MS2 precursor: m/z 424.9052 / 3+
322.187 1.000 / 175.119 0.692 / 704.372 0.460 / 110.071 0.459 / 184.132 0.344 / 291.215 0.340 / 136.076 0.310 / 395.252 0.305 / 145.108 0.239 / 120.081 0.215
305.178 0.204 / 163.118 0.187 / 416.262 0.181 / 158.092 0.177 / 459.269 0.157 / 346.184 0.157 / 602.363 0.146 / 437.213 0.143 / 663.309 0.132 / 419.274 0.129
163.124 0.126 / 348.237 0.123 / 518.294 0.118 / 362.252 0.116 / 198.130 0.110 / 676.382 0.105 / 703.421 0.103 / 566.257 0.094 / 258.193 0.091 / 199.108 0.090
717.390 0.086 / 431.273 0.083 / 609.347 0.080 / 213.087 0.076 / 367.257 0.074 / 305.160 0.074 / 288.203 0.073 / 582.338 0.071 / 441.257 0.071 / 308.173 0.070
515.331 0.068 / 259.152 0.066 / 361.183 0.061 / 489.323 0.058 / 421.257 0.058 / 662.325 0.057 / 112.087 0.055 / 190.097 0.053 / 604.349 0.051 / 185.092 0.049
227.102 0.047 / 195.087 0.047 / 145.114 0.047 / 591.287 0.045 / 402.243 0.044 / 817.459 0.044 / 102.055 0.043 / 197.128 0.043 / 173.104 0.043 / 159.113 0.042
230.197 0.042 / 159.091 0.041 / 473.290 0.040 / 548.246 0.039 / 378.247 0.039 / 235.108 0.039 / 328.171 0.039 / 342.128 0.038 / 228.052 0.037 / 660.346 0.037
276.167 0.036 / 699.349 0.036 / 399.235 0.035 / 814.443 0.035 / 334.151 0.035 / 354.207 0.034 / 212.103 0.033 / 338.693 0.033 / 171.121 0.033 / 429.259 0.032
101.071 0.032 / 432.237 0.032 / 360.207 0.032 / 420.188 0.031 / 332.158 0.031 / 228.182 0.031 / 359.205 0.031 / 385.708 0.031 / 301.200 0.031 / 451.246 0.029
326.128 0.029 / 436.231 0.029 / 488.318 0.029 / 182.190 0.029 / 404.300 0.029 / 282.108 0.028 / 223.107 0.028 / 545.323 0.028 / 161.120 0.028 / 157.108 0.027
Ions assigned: 175.119 = y1, 288.203 = y2, 416.262 = y3, 515.331 = y4, 602.363 = y5, 717.390 = y6, 814.443 = y7, 259.152 = b1, 346.184 = b2, 459.269 = b3, 157.108 = y1-H2O, 158.092 = y1-NH3, 399.235 = y3-NH3, 328.171 = b2-H2O, 441.257 = b3-H2O, 431.273 = a3, 101.071 = Q immonium, 112.087 = R-NH3 immonium, 145.108 = tag ion
Best hit: [iTRAQ4plex]-NSLPDSVQIR (firm, 99%)
Mods: an iTRAQ 4-plex tag on the N-terminus
Theoretical neutral mass: 1271.6955 Da
Mass error: -1.4 ppm
Share of listed intensity explained: 24%
Backbone bonds with an ion: 9 of 9
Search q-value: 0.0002
Protein: Eukaryotic translation initiation factor 6 (Eif6, O55135)
Protein's organism: Mus musculus
Precursor neutral mass: 1271.694 Da
Residues the ladder does not order: none

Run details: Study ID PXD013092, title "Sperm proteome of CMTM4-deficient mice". Sample source (organism): Mus musculus. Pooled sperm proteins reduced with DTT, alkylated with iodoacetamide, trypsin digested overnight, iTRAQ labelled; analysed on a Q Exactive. Conditions of this sample: material: sperm; itraq mix: Cmtm4 knockout and wild type. The enzyme used for digestion was trypsin. Instrument | Q Exactive.